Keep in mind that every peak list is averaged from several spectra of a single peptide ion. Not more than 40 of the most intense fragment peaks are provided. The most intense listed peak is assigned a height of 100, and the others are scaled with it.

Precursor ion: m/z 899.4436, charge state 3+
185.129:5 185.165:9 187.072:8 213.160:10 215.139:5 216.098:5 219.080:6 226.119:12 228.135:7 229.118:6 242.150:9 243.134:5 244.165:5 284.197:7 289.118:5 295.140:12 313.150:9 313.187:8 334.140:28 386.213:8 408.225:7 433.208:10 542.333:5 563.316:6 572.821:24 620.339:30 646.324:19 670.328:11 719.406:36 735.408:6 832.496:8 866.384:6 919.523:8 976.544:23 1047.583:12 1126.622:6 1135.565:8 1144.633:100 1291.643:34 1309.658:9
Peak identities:
* 185.129 = int AL
* 185.165 = int IV-CO
* 187.072 = b2
* 213.160 = int IV
* 216.098 = int AGS
* 226.119 = int PAG
* 228.135 = int NL
* 229.118 = int LD
* 313.150 = int PAGS
* 334.140 = b3
* 433.208 = b4
* 563.316 = y5
* 572.821 = y12²⁺
* 620.339 = y6
* 719.406 = y7
* 832.496 = y8
* 919.523 = y9
* 976.544 = y10
* 1047.583 = y11
* 1126.622 = y12-H2O
* 1144.633 = y12
Suggested sequence: DAFVSNNYDNLDALPAGSIVGTSSLR, probable
Share of listed intensity explained: 67%
Cleavages seen: 11 of 25
Order not fixed by the main ion series: D1-A2, S5-L14, T22-R26

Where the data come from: Origin (species): Escherichia coli. Frag. method: HCD.